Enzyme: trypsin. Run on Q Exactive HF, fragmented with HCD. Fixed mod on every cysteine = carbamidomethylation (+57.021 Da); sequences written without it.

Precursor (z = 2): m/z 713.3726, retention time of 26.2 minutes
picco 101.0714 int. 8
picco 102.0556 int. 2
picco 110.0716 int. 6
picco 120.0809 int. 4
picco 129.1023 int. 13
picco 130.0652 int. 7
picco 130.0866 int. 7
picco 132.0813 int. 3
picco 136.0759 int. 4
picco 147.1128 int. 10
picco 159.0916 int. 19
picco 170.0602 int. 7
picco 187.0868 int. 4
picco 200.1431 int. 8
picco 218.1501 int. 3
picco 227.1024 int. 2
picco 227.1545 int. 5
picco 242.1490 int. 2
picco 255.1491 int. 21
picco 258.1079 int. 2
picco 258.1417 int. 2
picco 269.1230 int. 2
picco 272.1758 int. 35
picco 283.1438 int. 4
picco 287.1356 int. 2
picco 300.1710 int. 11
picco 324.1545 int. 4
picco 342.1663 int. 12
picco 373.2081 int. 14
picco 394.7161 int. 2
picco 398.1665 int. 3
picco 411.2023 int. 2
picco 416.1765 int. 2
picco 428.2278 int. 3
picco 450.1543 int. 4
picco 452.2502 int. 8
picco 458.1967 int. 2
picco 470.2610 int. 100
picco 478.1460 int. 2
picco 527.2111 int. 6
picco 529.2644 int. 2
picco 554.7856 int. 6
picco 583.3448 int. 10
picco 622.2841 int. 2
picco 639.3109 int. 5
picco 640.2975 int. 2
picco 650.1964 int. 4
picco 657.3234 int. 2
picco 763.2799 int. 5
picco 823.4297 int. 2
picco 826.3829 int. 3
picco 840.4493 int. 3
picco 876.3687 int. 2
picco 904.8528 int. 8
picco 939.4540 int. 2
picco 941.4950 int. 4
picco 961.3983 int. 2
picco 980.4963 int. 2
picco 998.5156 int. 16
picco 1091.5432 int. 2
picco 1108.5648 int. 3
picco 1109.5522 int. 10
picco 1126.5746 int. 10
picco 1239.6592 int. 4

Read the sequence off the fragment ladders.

Precursor (2+) at m/z 713.3726: neutral mass 1424.731 Da.

In the y series, reading runs from the C-terminus and begins at water plus a proton (19.018):
y1 147.1128: +128.0950 = K
y3 373.2081: +226.0953 = perhaps E + P (order unknown)
y4 470.2610: +97.0529 = P
y5 583.3448: +113.0838 = L/I
y7 840.4493: +257.1045 = perhaps A + W, or E + Q (order unknown)
y8 941.4950: +101.0457 = T
y9 998.5156: +57.0206 = G
y10 1126.5746: +128.0590 = Q
y11 1239.6592: +113.0846 = L/I
Between the last y ion and the whole peptide (MH+): 186.08 = W

b ions in order from the N-terminus, measured from a proton (1.007):
b2 300.1710: +299.1637 = perhaps L/I + W (order unknown)
b3 428.2278: +128.0568 = Q

These steps get as far as WLQGT[gap 257.1045]LP[gap 226.0953]K, leaving the gaps open. I and L are not distinguished.

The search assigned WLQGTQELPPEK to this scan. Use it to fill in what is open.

Gap 257.1045 -> QE (257.101)
Gap 226.0953 -> PE (226.095)
Peptide mass: 1424.730 Da (calculated).

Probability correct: 0.99
Identified fragments: imm. Q 101.0714; imm. E 102.0556; y1-H2O 129.1023; y1-NH3 130.0866; y1 147.1128; imm. W 159.0916; int PE 227.1024; int LQ 242.1490; int QE 258.1079; y2-H2O 258.1417; int QGT-H2O 269.1230; a2 272.1758; int QGT 287.1356; b2 300.1710; int PPE 324.1545; y3 373.2081; b3-NH3 411.2023; int GTQE 416.1765; b3 428.2278; y4-H2O 452.2502; y4 470.2610; y10-H2O^2 554.7856; y5 583.3448; y7 840.4493; b8-NH3 939.4540; y8 941.4950; y9-H2O 980.4963; y9 998.5156; y10-H2O 1108.5648; y10-NH3 1109.5522; y10 1126.5746; y11 1239.6592